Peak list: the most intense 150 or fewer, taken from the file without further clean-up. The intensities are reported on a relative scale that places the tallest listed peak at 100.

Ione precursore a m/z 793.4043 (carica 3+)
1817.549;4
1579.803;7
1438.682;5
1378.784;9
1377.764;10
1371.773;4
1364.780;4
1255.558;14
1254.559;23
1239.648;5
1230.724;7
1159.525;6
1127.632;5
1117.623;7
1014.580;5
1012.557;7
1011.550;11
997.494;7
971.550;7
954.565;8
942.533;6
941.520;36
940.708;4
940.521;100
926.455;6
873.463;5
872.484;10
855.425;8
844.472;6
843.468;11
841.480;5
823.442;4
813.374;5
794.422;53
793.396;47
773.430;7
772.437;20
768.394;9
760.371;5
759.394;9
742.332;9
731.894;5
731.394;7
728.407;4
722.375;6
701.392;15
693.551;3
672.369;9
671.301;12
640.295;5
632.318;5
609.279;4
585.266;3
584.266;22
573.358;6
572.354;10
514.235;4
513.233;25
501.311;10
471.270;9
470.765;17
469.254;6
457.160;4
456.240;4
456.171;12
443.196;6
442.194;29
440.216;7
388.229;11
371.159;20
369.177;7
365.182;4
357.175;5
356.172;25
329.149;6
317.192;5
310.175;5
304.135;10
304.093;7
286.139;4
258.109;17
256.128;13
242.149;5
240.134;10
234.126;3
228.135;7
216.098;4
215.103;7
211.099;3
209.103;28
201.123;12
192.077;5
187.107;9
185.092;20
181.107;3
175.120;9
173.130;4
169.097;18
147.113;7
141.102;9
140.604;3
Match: (ac)-AAADAAASKPNEDLAPAAEALAAAR (confidence 0.99)
Formula: C100H164N30O37
Precursor error: +1.6 ppm
Bond coverage: 20 of 24
Source protein: non-specific serine/threonine protein kinase (TP53RK, A0AAA9TU86)
Taxon: Bos taurus
Neutral mass: 2377.191 Da
Matched peaks: 141.102 = internal AP-CO, 169.097 = internal AP, 175.120 = y1, 185.092 = b2, 228.135 = a3, 240.134 = internal APA, 256.128 = b3, 258.109 = internal AAD, 317.192 = y3, 369.177 = internal PAAE, 371.159 = b4, 388.229 = y4, 440.216 = b10-NH3 2+, 442.194 = b5, 443.196 = b5 isotope, 456.171 = internal PNED, 470.765 = y10 2+, 471.270 = y10 2+ isotope, 501.311 = y5, 513.233 = b6, 514.235 = b6 isotope, 572.354 = y6, 573.358 = y6 isotope, 584.266 = b7, 585.266 = b7 isotope, 640.295 = internal PNEDLA, 671.301 = b8, 701.392 = y7, 772.437 = y8, 843.468 = y9, 844.472 = y9 isotope, 940.521 = y10, 941.520 = y10 isotope, 1011.550 = y11, 1012.557 = y11 isotope, 1239.648 = y13, 1254.559 = b13, 1255.558 = b13 isotope, 1438.682 = b15, 1579.803 = y16

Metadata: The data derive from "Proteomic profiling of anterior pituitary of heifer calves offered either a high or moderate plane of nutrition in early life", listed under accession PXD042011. Derived from Bos taurus. Experimental condition: material: anterior pituitary; treatment: high plane of nutrition; time: 21 weeks of age. The peptides result from digestion with trypsin. Tandem mass spectra were obtained on Q Exactive HF by means of HCD fragmentation.